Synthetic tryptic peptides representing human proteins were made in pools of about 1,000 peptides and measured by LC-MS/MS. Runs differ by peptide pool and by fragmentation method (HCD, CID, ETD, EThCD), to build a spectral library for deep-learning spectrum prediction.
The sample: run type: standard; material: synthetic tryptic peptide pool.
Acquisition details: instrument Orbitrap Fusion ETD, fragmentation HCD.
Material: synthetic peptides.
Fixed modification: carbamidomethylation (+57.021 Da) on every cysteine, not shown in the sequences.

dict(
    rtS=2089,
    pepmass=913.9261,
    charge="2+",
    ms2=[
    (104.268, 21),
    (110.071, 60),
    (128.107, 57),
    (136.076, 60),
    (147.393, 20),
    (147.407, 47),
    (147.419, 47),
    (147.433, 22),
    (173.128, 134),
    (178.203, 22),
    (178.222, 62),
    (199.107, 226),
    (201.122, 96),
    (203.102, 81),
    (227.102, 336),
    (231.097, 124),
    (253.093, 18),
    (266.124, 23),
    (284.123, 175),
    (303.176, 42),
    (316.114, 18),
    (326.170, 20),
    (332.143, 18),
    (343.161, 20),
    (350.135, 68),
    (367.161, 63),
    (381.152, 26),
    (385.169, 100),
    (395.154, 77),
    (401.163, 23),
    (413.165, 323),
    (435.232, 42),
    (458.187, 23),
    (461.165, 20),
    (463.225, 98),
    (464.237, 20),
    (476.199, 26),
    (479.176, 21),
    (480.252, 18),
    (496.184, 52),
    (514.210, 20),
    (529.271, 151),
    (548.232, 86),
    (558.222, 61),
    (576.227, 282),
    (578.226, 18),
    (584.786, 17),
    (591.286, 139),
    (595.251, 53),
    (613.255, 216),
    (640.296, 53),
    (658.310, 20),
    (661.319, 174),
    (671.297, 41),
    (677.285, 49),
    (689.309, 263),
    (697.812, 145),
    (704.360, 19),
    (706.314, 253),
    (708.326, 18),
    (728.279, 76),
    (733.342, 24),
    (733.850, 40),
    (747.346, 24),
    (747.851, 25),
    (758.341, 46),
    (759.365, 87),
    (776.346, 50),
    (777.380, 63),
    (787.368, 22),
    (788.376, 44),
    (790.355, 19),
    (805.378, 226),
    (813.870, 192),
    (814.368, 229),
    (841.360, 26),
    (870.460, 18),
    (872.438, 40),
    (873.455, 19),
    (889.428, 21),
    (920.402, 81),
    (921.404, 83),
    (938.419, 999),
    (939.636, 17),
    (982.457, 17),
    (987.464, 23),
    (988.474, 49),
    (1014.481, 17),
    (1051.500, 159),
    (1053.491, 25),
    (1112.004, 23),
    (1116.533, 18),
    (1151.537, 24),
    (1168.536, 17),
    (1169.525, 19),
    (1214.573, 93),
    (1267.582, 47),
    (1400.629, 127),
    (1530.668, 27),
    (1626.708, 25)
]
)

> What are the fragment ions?
y8 at 938.419; internal PEGE at 413.165; internal PEGEY at 576.227; internal PEGEYI at 689.309; internal PLDHQD at 706.314; y14++ M+1 at 814.368; y5 at 613.255; y14++ at 813.870; internal PEG at 284.123; y9 at 1051.500; internal PLDHQ at 591.286; a2 at 173.128; y12 at 1400.629; internal TPEG at 385.169; internal PLDH at 463.225; b2 at 201.122; b11 at 1214.573; y8-NH3 at 921.404; y8-H2O at 920.402; y6 at 728.279; internal GEY at 350.135; Imm-H at 110.071; Imm-Y at 136.076; internal DHQD at 496.184; b7 at 776.346; b7-H2O at 758.341; y7 at 841.360; y4 at 476.199; internal DHQ at 381.152; y14 at 1626.708; y4-H2O at 458.187; internal EGEY at 479.176; b8 at 889.428; internal QDV at 343.161; internal PLD at 326.170; internal EGE at 316.114

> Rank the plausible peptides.
VTPEGEYIPLDHQDVD
P(correct): 0.99

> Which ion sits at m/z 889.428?
For m/z 889.428, the assignment is b8: the first 8 residues (VTPEGEYI), charge 1+.

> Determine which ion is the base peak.
You are looking at y8 at m/z 938.419, which corresponds to the last 8 residues (PLDHQDVD), charge 1+.

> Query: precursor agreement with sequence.
Calculated m/z: 913.9258; error: +0.3 ppm.